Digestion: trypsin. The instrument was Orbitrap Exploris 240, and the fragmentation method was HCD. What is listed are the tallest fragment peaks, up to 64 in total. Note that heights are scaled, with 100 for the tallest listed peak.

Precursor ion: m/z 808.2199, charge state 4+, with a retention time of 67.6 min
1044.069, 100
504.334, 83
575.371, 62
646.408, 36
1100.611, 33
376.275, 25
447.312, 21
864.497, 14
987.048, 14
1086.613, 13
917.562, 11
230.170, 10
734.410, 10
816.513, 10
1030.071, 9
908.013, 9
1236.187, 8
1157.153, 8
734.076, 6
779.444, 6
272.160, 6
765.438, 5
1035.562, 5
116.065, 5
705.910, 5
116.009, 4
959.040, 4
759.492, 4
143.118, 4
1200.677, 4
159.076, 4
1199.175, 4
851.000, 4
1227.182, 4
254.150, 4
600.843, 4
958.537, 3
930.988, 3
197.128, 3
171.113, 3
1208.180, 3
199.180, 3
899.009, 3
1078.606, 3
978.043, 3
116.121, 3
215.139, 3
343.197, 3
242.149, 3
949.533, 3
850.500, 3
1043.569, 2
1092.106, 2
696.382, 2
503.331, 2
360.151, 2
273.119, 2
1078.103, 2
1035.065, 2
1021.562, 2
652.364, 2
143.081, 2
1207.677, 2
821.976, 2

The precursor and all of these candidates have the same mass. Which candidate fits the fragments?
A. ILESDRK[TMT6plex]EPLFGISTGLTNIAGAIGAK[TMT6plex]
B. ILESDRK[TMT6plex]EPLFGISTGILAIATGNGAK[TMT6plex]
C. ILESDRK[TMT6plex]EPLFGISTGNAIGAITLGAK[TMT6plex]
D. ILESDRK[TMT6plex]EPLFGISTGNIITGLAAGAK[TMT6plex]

ILESDRK[TMT6plex]EPLFGISTGNIITGLAAGAK[TMT6plex], labeled D.

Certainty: 0.99
Fragment annotation:
  143.081 int(AA)
  143.118 int(GI-CO)
  159.076 int(TG)
  171.113 int(GI)
  197.128 int(IT-H2O)
  199.180 a2
  215.139 int(IT)
  230.170 intact tag
  242.149 int(GLA)
  254.150 int(ITG-H2O)
  272.160 int(ITG)
  273.119 int(TGN)
  343.197 int(TGLA)
  360.151 int(STGN)
  376.275 y1
  447.312 y2
  504.334 y3
  575.371 y4
  600.843 b8²⁺
  646.408 y5
  696.382 b17³⁺
  705.910 b10²⁺
  734.076 b18³⁺
  734.410 b18³⁺ iso1
  759.492 y6
  779.444 b11²⁺
  816.513 y7
  864.497 b13²⁺
  899.009 b14-H2O²⁺
  908.013 b14²⁺
  917.562 y8
  949.533 b15-H2O²⁺
  958.537 b15²⁺
  959.040 b15²⁺ iso1
  978.043 b16-H2O²⁺
  987.048 b16²⁺
  1035.065 b17-H2O²⁺
  1035.562 b17-NH3²⁺
  1044.069 b17²⁺
  1092.106 b18-NH3²⁺
  1100.611 b18²⁺
  1157.153 b19²⁺
  1200.677 b8
  1207.677 b20²⁺
  1208.180 b20²⁺ iso1
  1227.182 b21-H2O²⁺
  1236.187 b21²⁺